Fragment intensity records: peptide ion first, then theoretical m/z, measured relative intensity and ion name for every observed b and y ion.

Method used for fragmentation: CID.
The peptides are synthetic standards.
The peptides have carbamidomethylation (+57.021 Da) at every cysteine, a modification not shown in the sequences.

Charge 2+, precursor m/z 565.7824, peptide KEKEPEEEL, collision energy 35
258.1448 : 7.98 (b2)
261.1445 : 5.23 (y2)
371.1925 : 2.93 (b6 2+)
386.2398 : 12.94 (b3)
390.1871 : 5.19 (y3)
435.7138 : 13.57 (b7 2+)
437.2137 : 0.57 (y7 2+)
500.2351 : 100.00 (b8 2+)
501.7349 : 2.85 (y8 2+)
515.2824 : 46.24 (b4)
519.2297 : 1.78 (y4)
612.3351 : 2.67 (b5)
616.2825 : 87.79 (y5)
741.3777 : 21.86 (b6)
745.3250 : 8.47 (y6)
870.4203 : 43.70 (b7)
873.4200 : 25.29 (y7)
999.4630 : 9.11 (b8)
1002.4626 : 53.61 (y8)

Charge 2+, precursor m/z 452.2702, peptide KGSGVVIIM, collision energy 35
150.0583 : 28.59 (y1)
186.1237 : 0.02 (b2)
215.1264 : 0.13 (b5 2+)
263.1424 : 28.12 (y2)
273.1557 : 0.07 (b3)
321.2027 : 5.33 (b7 2+)
330.1772 : 0.05 (b4)
376.2264 : 6.34 (y3)
377.7447 : 50.44 (b8 2+)
429.2456 : 8.84 (b5)
475.2949 : 5.37 (y4)
528.3140 : 7.99 (b6)
574.3633 : 0.03 (y5)
631.3848 : 0.03 (y6)
641.3981 : 57.62 (b7)
718.4167 : 0.09 (y7)
754.4822 : 100.00 (b8)

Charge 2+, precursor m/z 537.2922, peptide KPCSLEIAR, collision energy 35
175.1190 : 4.13 (y1)
226.1550 : 7.52 (b2)
237.1125 : 0.04 (b4 2+)
244.6450 : 0.08 (y4 2+)
246.1561 : 1.82 (y2)
293.6545 : 0.06 (b5 2+)
301.1870 : 0.06 (y5 2+)
358.1758 : 0.09 (b6 2+)
359.2401 : 13.55 (y3)
386.1856 : 1.36 (b3)
414.7178 : 0.32 (b7 2+)
424.7184 : 4.29 (y7 2+)
450.2364 : 0.28 (b8 2+)
473.2448 : 100.00 (y8 2+)
488.2827 : 7.79 (y4)
586.3018 : 1.85 (b5)
601.3668 : 7.45 (y5)
688.3988 : 33.15 (y6)
715.3444 : 9.01 (b6)
828.4284 : 3.56 (b7)
848.4294 : 36.84 (y7)
899.4655 : 6.14 (b8)
945.4822 : 59.18 (y8)

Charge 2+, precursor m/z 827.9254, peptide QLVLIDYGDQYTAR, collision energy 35
242.1499 : 1.85 (b2)
246.1561 : 1.22 (y2)
341.2183 : 14.55 (b3)
347.2037 : 5.28 (y3)
405.6907 : 0.28 (y7 2+)
454.3024 : 10.74 (b4)
487.2223 : 0.59 (y8 2+)
510.2671 : 12.12 (y4)
544.7358 : 0.25 (y9 2+)
567.3865 : 12.13 (b5)
601.2778 : 1.54 (y10 2+)
638.3256 : 9.80 (y5)
657.8199 : 7.67 (y11 2+)
682.4134 : 9.12 (b6)
707.3541 : 3.53 (y12 2+)
753.3526 : 9.91 (y6)
763.8961 : 0.91 (y13 2+)
810.3741 : 51.27 (y7)
845.4767 : 5.39 (b7)
902.4982 : 3.06 (b8)
973.4374 : 32.13 (y8)
1017.5251 : 3.04 (b9)
1088.4644 : 100.00 (y9)
1145.5837 : 5.70 (b10)
1201.5483 : 38.33 (y10)
1308.6471 : 3.35 (b11)
1314.6324 : 28.22 (y11)
1409.6947 : 2.67 (b12)
1413.7009 : 12.94 (y12)
1480.7318 : 1.15 (b13)
1526.7849 : 0.31 (y13)

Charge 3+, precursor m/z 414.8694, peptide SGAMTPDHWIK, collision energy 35
145.0608 : 25.85 (b2)
147.1128 : 3.15 (y1)
216.0979 : 18.64 (b3)
260.1969 : 3.14 (y2)
292.1712 : 4.85 (y4 2+)
347.1384 : 4.59 (b4)
349.6847 : 1.94 (y5 2+)
398.2110 : 22.45 (y6 2+)
399.1660 : 2.23 (b8 2+)
446.2762 : 2.65 (y3)
448.1860 : 1.70 (b5)
448.7349 : 62.79 (y7 2+)
492.2056 : 2.27 (b9 2+)
514.2551 : 62.89 (y8 2+)
545.2388 : 2.33 (b6)
548.7477 : 3.36 (b10 2+)
549.7737 : 100.00 (y9 2+)
578.2844 : 46.56 (y10 2+)
583.3351 : 4.07 (y4)
660.2657 : 0.77 (b7)
698.3621 : 1.69 (y5)
795.4148 : 15.71 (y6)
797.3246 : 1.02 (b8)
896.4625 : 2.68 (y7)
983.4040 : 0.20 (b9)
1027.5029 : 0.12 (y8)